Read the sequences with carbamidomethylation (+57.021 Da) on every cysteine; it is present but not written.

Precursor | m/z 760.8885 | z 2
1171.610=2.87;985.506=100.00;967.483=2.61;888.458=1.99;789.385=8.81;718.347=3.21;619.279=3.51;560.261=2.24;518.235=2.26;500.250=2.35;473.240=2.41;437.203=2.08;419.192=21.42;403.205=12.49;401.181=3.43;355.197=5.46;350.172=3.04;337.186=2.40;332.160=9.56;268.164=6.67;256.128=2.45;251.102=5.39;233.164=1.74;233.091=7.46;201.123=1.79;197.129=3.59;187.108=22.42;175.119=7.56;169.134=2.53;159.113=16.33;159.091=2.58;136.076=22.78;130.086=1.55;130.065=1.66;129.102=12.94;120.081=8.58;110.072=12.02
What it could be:
1. SVYSVPVAVTDNGGR (almost certain, 99%)
Precursor error: -0.4 ppm | Cleavages seen: 11 of 14 | Neutral mass: 1519.762 Da
What each peak is:
- y1, 175.119
- y4, 403.205
- y5, 518.235
- y6, 619.279
- y7, 718.347
- y8, 789.385
- y9, 888.458
- y10, 985.506
- y12, 1171.610
- b2, 187.108
- b3, 350.172
- b4, 437.203
- b3-H2O, 332.160
- b4-H2O, 419.192
- a2, 159.113
- int(VP-CO), 169.134
- int(VP), 197.129
- int(VT), 201.123
- int(YS-H2O), 233.091
- int(YS), 251.102
- int(PVA), 268.164
- imm. Y, 136.076

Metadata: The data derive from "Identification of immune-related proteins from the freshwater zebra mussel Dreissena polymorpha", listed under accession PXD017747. Organism: Dreissena polymorpha. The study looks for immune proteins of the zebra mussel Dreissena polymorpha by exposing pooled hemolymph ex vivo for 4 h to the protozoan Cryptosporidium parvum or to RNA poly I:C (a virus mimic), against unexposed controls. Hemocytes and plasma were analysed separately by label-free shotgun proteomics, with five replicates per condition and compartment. Hemolymph centrifuged into hemocytes (Tri-reagent extraction) and plasma (acetone precipitation); short SDS-PAGE migration, single band, trypsin digestion; nanoLC C18 90 min gradient, Q Exactive HF data-dependent Top20, spectral counting. Protein digestion was performed with trypsin. MS instrument: Q Exactive HF.